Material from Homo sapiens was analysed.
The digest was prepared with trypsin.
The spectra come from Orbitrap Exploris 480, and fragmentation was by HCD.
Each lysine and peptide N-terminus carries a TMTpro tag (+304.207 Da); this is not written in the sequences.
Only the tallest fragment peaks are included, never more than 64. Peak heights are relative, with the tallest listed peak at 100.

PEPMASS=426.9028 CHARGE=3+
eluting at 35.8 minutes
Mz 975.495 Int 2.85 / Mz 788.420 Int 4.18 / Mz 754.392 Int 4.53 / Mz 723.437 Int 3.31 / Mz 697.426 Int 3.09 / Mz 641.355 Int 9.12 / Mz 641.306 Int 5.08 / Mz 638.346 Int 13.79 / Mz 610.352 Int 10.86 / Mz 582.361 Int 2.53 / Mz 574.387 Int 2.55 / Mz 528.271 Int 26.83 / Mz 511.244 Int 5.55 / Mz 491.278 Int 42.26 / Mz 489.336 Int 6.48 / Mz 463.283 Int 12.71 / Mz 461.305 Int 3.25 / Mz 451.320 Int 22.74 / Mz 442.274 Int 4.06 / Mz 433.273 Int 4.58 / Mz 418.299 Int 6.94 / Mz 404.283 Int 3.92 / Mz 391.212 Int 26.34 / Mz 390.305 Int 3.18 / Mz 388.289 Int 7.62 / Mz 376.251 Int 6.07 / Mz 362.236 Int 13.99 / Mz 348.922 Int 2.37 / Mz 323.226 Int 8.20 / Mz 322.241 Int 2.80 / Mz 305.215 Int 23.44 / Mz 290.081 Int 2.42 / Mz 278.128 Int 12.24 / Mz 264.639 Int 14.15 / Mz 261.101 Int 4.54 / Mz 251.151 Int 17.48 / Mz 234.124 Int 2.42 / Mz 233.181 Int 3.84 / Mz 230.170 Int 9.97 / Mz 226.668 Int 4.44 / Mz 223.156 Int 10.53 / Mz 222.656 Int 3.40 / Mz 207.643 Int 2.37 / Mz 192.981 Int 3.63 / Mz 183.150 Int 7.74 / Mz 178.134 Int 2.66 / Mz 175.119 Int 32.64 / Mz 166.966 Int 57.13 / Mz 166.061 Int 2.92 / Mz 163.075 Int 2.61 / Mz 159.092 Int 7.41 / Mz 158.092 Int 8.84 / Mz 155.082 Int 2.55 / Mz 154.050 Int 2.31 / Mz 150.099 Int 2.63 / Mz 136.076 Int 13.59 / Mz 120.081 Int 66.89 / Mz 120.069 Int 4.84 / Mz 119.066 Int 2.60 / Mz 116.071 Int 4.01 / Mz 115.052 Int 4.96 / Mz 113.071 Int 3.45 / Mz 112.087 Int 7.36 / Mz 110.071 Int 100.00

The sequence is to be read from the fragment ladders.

Converting the precursor at m/z 426.9028 (3+) to neutral mass gives 1277.687 Da.

From the C-terminus, the y series, with water plus one proton (19.018) as its origin:
y1 175.119: +156.101 = R
y2 278.128: +103.009 = C
y3 391.212: +113.084 = L/I
y4 528.271: +137.059 = H
y5 641.355: +113.084 = L/I
y6 788.420: +147.065 = F
Delta mass, final y ion to intact peptide (MH+): 490.27 = possibly W, or A + D, or E + G, after taking off the terminal +304.21

We read the b series from the N-terminus, starting from a proton (1.007):
b1 362.236: +361.229 = G with the terminal +304.21
b2 491.278: +129.042 = E
b3 638.346: +147.068 = F

Record: peptide GEFLHLCR, matched; mass 1277.688 Da, calculated. Note that the steps do not separate L from I.

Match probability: 0.99
Matched peaks:
y1 +R 175.119
y2 +C 278.128
y3 +L 391.212
y4 +H 528.271
y4++ 264.639
y5 +L 641.355
y6 +F 788.420
b1 +G 362.236
b2 +E 491.278
b3 +F 638.346
y1-NH3 158.092
y2-NH3 261.101
y4-NH3 511.244
a2 463.283
a3 610.352
int(LH-CO) 223.156
int(LH) 251.151
H immonium 110.071
R-NH3 immonium 112.087
F immonium 120.081
whole tag 305.215